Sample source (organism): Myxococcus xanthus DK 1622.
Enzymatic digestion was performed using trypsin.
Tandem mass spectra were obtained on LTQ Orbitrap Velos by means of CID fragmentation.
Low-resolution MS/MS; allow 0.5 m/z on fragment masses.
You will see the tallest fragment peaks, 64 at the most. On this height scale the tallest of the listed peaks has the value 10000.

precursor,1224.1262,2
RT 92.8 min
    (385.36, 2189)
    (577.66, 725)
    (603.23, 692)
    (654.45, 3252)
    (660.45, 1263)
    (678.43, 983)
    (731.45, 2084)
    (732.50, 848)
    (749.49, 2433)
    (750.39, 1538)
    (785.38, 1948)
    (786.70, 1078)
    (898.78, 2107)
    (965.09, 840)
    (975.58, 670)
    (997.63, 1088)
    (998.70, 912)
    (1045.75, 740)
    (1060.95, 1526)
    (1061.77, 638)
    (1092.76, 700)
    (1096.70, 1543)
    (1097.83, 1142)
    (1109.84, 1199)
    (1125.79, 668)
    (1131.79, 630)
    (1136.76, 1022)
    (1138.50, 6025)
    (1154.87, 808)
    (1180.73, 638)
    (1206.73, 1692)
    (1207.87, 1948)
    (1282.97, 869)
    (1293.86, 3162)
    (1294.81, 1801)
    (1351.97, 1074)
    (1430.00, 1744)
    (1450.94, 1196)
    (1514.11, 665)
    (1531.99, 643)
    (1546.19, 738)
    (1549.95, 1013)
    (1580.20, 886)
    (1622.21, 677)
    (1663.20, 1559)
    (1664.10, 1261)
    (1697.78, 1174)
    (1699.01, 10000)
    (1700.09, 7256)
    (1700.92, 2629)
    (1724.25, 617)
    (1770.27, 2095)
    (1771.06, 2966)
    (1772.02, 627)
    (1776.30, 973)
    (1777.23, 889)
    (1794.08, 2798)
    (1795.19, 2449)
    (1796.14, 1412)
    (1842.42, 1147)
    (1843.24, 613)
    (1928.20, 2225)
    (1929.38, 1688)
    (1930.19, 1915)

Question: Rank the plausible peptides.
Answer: {"ATPHISAAPGDFADVVLMPGDPLR": "very high, 99%"}

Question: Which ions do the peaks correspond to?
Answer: 385.36 -> y3, 654.45 -> y6, 660.45 -> b7-18, 678.43 -> b7, 731.45 -> b8-18, 732.50 -> b8-18 iso1, 749.49 -> b8, 750.39 -> b8 iso1, 785.38 -> y7, 898.78 -> y8, 997.63 -> y9, 1096.70 -> y10, 1097.83 -> y10 iso1, 1138.50 -> y22(2+), 1282.97 -> y12, 1351.97 -> b14, 1430.00 -> y13, 1450.94 -> b15, 1531.99 -> b16-18, 1549.95 -> b16, 1663.20 -> b17, 1664.10 -> b17 iso1, 1699.01 -> y16, 1700.09 -> y16 iso1, 1770.27 -> y17, 1794.08 -> b18, 1795.19 -> b18 iso1, 1928.20 -> y19, 1929.38 -> y19 iso1

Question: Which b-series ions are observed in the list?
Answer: b7, b8, b14, b15, b16, b17 and b18.